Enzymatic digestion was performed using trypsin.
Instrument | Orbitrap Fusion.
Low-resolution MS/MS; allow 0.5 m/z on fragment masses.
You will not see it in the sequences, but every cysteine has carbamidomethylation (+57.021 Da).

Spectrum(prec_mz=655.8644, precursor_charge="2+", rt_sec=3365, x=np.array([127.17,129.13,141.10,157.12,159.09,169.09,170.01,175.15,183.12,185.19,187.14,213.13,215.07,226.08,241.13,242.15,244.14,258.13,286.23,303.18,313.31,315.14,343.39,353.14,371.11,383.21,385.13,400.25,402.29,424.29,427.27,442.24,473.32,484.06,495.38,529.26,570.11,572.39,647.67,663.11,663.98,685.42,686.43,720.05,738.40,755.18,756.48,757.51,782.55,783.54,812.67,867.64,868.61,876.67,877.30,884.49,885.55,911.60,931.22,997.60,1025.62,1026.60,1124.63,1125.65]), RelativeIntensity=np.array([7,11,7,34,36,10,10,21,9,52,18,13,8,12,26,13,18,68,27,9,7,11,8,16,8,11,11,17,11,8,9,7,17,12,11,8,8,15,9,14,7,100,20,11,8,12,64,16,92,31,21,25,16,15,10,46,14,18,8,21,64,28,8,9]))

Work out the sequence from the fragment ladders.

Precursor m/z 655.8644 at 2+ works out to 1309.714 Da neutral mass.

y series from the C-terminal end, starting value H2O + H+ (19.018):
y1 175.15: +156.13 = R
y2 303.18: +128.03 = K/Q
y3 402.29: +99.11 = V
y4 473.32: +71.03 = A
y5 572.39: +99.07 = V
y6 685.42: +113.03 = L/I
y7 782.55: +97.13 = P
y8 911.60: +129.05 = E
y9 1025.62: +114.02 = N
y10 1124.63: +99.01 = V
Gap from the last y ion to MH+: 186.09 = W

Series: b; read from: N-terminus; start: a proton (1.007):
b2 286.23: +285.22 = a gap that could be E + R, or V + W
b3 400.25: +114.02 = N
b4 529.26: +129.01 = E

The peptide that matches is WVNEPIVAVQR, with a calculated mass of 1309.714 Da. The steps do not tell L from I or K from Q, so the letters chosen there are not shown by the ladders.

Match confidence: 99%
Fragment ions:
m/z 157.12: y1-H2O
m/z 175.15: y1
m/z 258.13: a2
m/z 286.23: b2
m/z 303.18: y2
m/z 343.39: y6²⁺
m/z 383.21: b3-NH3
m/z 400.25: b3
m/z 402.29: y3
m/z 473.32: y4
m/z 529.26: b4
m/z 572.39: y5
m/z 685.42: y6
m/z 686.43: y6 M+1
m/z 782.55: y7
m/z 783.54: y7 M+1
m/z 911.60: y8
m/z 1025.62: y9
m/z 1026.60: y9 M+1
m/z 1124.63: y10